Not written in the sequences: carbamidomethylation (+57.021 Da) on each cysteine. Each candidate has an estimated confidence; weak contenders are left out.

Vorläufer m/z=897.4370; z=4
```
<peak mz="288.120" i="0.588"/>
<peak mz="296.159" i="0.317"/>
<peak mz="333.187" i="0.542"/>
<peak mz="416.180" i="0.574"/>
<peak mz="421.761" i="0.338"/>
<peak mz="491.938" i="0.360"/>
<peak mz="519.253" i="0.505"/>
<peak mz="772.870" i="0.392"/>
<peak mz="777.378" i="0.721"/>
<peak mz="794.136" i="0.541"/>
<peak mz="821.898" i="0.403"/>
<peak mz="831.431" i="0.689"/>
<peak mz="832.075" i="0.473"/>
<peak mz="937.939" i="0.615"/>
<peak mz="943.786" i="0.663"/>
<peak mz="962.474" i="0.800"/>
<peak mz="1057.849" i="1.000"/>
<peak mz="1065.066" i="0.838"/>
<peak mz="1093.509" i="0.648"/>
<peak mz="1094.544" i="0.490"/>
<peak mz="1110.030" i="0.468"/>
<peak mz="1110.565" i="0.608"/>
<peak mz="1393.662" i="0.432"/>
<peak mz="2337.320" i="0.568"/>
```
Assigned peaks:
333.19 y(3) +GTR
519.25 y(5) +AD
831.43 y(9)
962.47 y(10) +M
1093.51 y(11) +M
772.87 y(15)(2+)
1057.85 y(30)(3+)
288.12 b(3) +SAE
416.18 b(4) +Q
832.08 b(23)(3+)
Best candidate: SAEQPEQKAATEVSKELSESQVHMMAAAVADGTR
Conf.: low, 60%
Precursor neutral mass: 3585.719 Da

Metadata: The study's record names Homo sapiens and Mus musculus. The protein sample was treated with trypsin for digestion. Instrument | Q Exactive.